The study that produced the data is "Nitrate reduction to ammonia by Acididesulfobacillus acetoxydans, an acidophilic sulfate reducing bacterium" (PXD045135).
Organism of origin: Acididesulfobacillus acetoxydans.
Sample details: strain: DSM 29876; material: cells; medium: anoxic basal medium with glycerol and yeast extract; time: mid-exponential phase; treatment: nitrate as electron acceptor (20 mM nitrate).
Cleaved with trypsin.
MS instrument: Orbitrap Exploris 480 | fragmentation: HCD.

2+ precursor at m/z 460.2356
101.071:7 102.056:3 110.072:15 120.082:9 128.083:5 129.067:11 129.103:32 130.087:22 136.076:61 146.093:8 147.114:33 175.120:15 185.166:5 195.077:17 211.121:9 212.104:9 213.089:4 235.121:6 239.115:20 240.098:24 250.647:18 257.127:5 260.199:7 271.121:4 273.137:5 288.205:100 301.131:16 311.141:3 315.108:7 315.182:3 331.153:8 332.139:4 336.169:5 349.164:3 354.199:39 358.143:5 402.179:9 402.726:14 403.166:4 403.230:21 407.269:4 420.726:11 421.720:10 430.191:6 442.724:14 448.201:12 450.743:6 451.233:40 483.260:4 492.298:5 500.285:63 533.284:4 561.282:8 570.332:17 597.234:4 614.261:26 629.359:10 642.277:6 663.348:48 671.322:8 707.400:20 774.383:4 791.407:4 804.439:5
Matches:
#1 QQYPDLR: 0.99
Modifications: none
Share of listed intensity explained: 51%
Backbone bonds with an ion: 6 of 6
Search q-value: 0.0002
Protein's organism: Acididesulfobacillus acetoxydans
Measured neutral mass: 918.457 Da
Peak assignments:
m/z 101.071: a1
m/z 136.076: Imm-Y
m/z 175.120: y1
m/z 213.089: internal PD
m/z 239.115: b2-H2O
m/z 240.098: b2-NH3
m/z 250.647: y4^2+
m/z 257.127: b2
m/z 288.205: y2
m/z 402.179: b3-H2O
m/z 403.166: b3-NH3
m/z 403.230: y3
m/z 451.233: precursor-H2O^2+
m/z 483.260: y4-NH3
m/z 500.285: y4
m/z 614.261: b5-H2O
m/z 663.348: y5
m/z 774.383: y6-NH3
m/z 791.407: y6
Looks chimeric with: NPHYFLK (2+), giving y1 147.114, b2 212.104, y2 260.199, b3 349.164, y3 407.269, y4 570.332, y6 804.439